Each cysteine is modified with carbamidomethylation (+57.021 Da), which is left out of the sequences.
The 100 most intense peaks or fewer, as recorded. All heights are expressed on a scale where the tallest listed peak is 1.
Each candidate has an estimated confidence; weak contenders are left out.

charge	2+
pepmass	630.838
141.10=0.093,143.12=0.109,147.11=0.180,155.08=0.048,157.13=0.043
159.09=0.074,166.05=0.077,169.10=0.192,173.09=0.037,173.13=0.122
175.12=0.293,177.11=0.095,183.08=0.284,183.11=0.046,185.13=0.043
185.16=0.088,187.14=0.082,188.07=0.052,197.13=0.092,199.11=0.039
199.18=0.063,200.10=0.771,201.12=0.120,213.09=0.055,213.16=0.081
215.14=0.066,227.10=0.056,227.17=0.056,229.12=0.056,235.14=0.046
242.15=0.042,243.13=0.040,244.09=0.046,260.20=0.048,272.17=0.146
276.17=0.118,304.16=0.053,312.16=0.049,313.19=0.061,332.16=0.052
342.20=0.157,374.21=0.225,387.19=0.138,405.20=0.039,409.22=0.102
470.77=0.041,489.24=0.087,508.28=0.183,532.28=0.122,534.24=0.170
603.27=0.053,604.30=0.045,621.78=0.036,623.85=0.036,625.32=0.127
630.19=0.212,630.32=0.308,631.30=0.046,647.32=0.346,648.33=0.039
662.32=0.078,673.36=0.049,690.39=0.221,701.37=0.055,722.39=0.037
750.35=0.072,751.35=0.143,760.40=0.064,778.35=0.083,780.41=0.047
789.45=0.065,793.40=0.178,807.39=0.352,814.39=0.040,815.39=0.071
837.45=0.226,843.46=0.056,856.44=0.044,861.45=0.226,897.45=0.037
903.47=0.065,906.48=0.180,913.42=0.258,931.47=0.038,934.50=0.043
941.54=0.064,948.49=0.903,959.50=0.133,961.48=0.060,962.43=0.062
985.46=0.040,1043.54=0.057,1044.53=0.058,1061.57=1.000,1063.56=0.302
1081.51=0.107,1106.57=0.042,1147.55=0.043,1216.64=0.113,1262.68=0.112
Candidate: AQLSTILEEEK - 99%
Mods: none; Chemical formula: C54H93N13O21; Theoretical neutral mass: 1259.6609 Da; Intensity explained: 34%; Protein's organism: Homo sapiens; Neutral mass: 1259.661 Da
Annotated peaks:
147.11	y1+
183.08	b2-NH3+
200.10	b2+
313.19	b3+
387.19	y3-H2O+
405.20	y3+
534.24	y4+
647.32	y5+
760.40	y6+
861.45	y7+
948.49	y8+
1044.53	y9-NH3+
1061.57	y9+

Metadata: Organism(s): Homo sapiens. FFPE kidney sections on PEN slides, deparaffinized; glomeruli laser-microdissected; proteins extracted by heating at 98°C in Tris/zwittergent, reduced with TCEP, alkylated with iodoacetamide, digested with trypsin/LysC; label-free LC-MS/MS on Q Exactive. Recorded for this sample: material: kidney glomeruli (laser-microdissected, FFPE biopsy); clinical group: membranous nephropathy. The protein sample was treated with trypsin for digestion. Which instrument? Q Exactive.